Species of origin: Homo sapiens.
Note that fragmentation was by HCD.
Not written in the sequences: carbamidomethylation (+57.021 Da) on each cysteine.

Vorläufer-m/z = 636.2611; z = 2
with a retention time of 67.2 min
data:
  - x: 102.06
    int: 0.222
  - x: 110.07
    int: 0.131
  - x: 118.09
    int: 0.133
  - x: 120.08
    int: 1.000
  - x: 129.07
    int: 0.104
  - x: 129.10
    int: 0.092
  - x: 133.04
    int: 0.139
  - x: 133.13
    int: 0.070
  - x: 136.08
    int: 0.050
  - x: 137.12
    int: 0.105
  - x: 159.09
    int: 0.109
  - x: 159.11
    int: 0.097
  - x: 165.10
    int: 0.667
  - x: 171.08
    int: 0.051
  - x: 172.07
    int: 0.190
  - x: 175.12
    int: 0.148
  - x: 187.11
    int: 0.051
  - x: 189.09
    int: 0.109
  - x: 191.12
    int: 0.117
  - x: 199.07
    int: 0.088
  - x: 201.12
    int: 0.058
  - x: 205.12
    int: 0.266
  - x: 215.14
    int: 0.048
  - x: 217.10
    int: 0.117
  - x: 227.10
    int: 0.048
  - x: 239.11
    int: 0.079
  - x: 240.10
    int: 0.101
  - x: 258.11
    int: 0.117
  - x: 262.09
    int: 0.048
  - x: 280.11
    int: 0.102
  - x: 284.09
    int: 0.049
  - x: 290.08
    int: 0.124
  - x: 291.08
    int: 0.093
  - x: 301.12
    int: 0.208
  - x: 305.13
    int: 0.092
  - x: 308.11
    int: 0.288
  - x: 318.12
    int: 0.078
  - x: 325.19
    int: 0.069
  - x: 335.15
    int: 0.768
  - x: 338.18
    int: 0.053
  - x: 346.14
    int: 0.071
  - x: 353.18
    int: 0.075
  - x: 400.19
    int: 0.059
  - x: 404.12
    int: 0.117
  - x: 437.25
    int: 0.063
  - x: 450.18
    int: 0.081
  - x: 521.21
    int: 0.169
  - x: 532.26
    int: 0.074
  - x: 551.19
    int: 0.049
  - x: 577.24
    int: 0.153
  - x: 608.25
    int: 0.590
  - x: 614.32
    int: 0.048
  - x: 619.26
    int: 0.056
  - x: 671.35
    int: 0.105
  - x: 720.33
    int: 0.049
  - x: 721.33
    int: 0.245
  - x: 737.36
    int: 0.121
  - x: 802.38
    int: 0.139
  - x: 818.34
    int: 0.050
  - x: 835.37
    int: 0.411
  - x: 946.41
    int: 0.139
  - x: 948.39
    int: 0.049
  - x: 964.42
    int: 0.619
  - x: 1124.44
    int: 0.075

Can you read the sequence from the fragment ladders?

The precursor sits at m/z 636.2611 with charge 2+, so the neutral mass is 1270.508 Da.

The y ladder begins at 19.018 (water plus a proton) and is read from the C-terminus:
y1 175.12: +156.10 = R
y2 335.15: +160.03 = C(+57.02)
y3 450.18: +115.03 = D
y4 521.21: +71.03 = A
y5 608.25: +87.04 = S
y6 721.33: +113.08 = L/I
y7 835.37: +114.04 = N
y8 964.42: +129.05 = E
y9 1124.44: +160.02 = C(+57.02)
Difference between MH+ and the last y ion: 147.07 = F

Reading from the N-terminal end, the b series starts at a proton (1.007):
b2 308.11: +307.10 = a gap that may be C(+57.02) + F (this step gives no order)
b4 551.19: +243.08 = a gap that may be D + Q, or E + N (this step gives no order)

The matched peptide reads FCENLSADCR and has a calculated mass of 1270.507 Da. Telling L from I takes more than these masses.

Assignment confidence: high, 99%
Ions assigned: 175.12 y1 +R | 335.15 y2 +C | 450.18 y3 +D | 521.21 y4 +A | 608.25 y5 +S | 721.33 y6 +L | 835.37 y7 +N | 964.42 y8 +E | 1124.44 y9 +C | 308.11 b2 +FC | 551.19 b4 +EN | 318.12 y2-NH3 | 818.34 y7-NH3 | 946.41 y8-H2O | 280.11 a2 | 201.12 internal-LS | 262.09 internal-CE-CO | 290.08 internal-CE | 404.12 internal-CEN | 102.06 E immonium | 120.08 F immonium | 133.04 C(cam) immonium